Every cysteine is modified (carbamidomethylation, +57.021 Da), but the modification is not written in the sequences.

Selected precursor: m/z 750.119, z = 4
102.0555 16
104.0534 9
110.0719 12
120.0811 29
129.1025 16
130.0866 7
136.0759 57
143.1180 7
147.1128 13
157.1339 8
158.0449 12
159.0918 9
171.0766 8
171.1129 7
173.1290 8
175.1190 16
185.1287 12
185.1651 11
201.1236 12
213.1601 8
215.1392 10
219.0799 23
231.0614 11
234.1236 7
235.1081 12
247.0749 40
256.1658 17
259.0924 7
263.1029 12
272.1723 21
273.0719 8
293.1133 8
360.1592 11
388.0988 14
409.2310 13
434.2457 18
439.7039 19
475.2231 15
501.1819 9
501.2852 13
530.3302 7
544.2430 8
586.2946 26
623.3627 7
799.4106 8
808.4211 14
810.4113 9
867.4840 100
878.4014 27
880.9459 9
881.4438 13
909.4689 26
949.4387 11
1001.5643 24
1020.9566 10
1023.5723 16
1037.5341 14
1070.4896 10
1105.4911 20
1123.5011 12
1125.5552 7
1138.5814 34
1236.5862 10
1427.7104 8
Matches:
* RNDSIYEASSLYGISAMDGVPFTLHPR isolated at M+1 (confidence 90%)
Chemical formula: C132H202N36O42S; Share of listed intensity explained: 61%; Protein: Multivesicular body subunit 12A (MVB12A, Q96EY5); Position in protein: 199-225; Taxon: Homo sapiens; Measured neutral mass: 2996.447 Da (M+1 peak); Order not shown by the fragments: R1-I5, Y6-E7, G13-I14, S15-D18, G19-V20, P21-F22, T23-L24
What each peak is: 175.1190: y1 +R, 272.1723: y2 +P, 409.2310: y3 +H, 623.3627: y5 +TL, 867.4840: y7 +PF, 434.2457: y7++, 1023.5723: y9 +GV, 1427.7104: y13, 799.4106: y15++ +GI, 880.9459: y16++ +Y, 586.2946: b5, 878.4014: b7 +YE, 439.7039: b7++, 949.4387: b8 +A, 475.2231: b8++, 1123.5011: b10 +SS, 1236.5862: b11 +L, 1105.4911: b10-H2O, 143.1180: int GI-CO, 171.1129: int GI, 173.1290: int SI-CO, 201.1236: int SI, 215.1392: int TL, 219.0799: int MD-CO, 247.0749: int MD, 293.1133: int YE, 102.0555: immonium E, 104.0534: immonium M, 110.0719: immonium H, 120.0811: immonium F, 136.0759: immonium Y, 881.4438: y16++ 13C

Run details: Source organism: Homo sapiens. The proteins underwent trypsin digestion. The fragmentation method was HCD.